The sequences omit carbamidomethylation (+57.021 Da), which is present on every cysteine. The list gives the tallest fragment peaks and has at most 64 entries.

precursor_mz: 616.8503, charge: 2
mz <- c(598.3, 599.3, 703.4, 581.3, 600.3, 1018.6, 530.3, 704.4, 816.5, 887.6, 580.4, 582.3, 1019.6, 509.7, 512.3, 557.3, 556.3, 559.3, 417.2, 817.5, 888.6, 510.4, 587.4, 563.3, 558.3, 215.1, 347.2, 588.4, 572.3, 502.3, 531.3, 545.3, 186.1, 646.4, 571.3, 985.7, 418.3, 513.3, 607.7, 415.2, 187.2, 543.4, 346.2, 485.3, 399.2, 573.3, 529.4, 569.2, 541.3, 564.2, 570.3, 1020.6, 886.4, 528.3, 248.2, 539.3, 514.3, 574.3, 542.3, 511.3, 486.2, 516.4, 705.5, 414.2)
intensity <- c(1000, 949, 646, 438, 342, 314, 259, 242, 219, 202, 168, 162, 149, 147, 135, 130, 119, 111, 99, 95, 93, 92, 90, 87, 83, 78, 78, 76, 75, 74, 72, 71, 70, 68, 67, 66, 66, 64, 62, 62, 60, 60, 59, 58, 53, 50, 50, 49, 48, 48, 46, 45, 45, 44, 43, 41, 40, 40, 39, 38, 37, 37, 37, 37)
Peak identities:
248.2 → y2 +TK
347.2 → y3 +V
418.3 → y4 +A
646.4 → y6 +S(fo)L
703.4 → y7 +G
816.5 → y8 +L
887.6 → y9 +A
1018.6 → y10 +M
509.7 → y10^2
215.1 → b2 +TL
346.2 → b3 +M
417.2 → b4 +A
530.3 → b5 +L
587.4 → b6 +G
886.4 → b9 +S(fo)LA
985.7 → b10 +V
557.3 → y11-H2O^2
399.2 → b4-H2O
512.3 → b5-H2O
569.2 → b6-H2O
502.3 → a5
559.3 → a6
704.4 → y7 13C
817.5 → y8 13C
888.6 → y9 13C
1019.6 → y10 13C
Peptide call: TLMALGS(fo)LAVTK, more likely than not, 80%; another sequence or form, less likely, 20%
Measured neutral mass: 1231.686 Da

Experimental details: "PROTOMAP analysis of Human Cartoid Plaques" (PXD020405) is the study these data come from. organism=Homo sapiens. The peptides come from proteins digested with trypsin. Fragmentation method: CID. Expect fragment mass errors of up to 0.5 m/z.